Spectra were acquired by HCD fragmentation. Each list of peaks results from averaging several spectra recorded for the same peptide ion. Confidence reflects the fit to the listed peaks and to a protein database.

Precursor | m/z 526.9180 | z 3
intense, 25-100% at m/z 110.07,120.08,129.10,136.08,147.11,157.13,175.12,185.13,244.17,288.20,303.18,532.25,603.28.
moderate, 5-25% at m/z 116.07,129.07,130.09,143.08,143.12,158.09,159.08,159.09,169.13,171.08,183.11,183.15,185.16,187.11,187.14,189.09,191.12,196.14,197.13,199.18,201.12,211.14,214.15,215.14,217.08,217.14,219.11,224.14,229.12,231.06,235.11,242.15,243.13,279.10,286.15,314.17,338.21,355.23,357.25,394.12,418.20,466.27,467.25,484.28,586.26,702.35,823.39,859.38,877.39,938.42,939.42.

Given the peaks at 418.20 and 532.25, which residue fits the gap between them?
Gap: 114.05 | Match: asparagine (N) | Residue mass: 114.04

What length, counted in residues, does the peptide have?
It contains 13 residues.

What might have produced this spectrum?
QLLEYDDVANDQR
Probability: 99%

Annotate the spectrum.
{"175.12": "y1", "303.18": "y2", "418.20": "y3", "532.25": "y4", "603.28": "y5", "702.35": "y6", "242.15": "b2", "355.23": "b3", "484.28": "b4", "877.39": "b7", "158.09": "y1-NH3", "286.15": "y2-NH3", "586.26": "y5-NH3", "224.14": "b2-H2O", "338.21": "b3-NH3", "466.27": "b4-H2O", "467.25": "b4-NH3", "859.38": "b7-H2O", "214.15": "a2", "394.12": "int(YDD)", "136.08": "Y immonium"}

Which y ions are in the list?
y1, y2, y3, y4, y5 and y6.

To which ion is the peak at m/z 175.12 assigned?
m/z 175.12 is y1: the last residue (R), charge 1+.